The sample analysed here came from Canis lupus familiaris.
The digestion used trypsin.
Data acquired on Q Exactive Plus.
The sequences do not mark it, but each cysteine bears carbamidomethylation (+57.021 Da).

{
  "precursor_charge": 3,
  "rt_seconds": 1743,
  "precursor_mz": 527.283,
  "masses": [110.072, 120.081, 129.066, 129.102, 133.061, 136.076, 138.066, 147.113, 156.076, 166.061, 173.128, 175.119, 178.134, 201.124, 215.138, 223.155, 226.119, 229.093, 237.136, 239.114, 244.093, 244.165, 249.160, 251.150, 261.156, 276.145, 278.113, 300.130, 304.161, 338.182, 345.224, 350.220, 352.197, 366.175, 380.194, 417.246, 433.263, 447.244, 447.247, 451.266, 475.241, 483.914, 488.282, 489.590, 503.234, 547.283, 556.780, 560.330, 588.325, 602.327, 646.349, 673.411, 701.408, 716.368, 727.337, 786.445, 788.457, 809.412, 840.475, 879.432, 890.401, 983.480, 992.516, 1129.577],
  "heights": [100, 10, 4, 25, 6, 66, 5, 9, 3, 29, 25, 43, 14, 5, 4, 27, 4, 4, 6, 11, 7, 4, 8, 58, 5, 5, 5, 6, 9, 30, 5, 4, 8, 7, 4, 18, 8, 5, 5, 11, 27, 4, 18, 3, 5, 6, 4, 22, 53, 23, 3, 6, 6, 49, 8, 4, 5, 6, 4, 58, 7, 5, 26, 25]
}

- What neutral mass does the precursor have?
  In daltons, 1578.827, from (m/z − 1.00728) × 3.

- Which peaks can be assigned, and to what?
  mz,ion
175.119,y1 +R
304.161,y2 +E
417.246,y3 +L
488.282,y4 +A
602.327,y5 +N
716.368,y6 +N
879.432,y7 +Y
992.516,y8 +L
1129.577,y9 +H
489.590,y12³⁺ +HTV
251.150,b2 +LH
352.197,b3 +T
451.266,b4 +V
588.325,b5 +H
701.408,b6 +L
556.780,y9-NH3²⁺
223.155,a2
560.330,a5
673.411,a6
173.128,int TV-CO
201.124,int TV
229.093,int NN
237.136,int VH
239.114,int HT
278.113,int YN
300.130,int NNA
338.182,int HTV
350.220,int VHL
475.241,int HTVH
110.072,H immonium
136.076,Y immonium

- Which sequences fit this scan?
  LHTVHLYNNALER (prob. 0.99)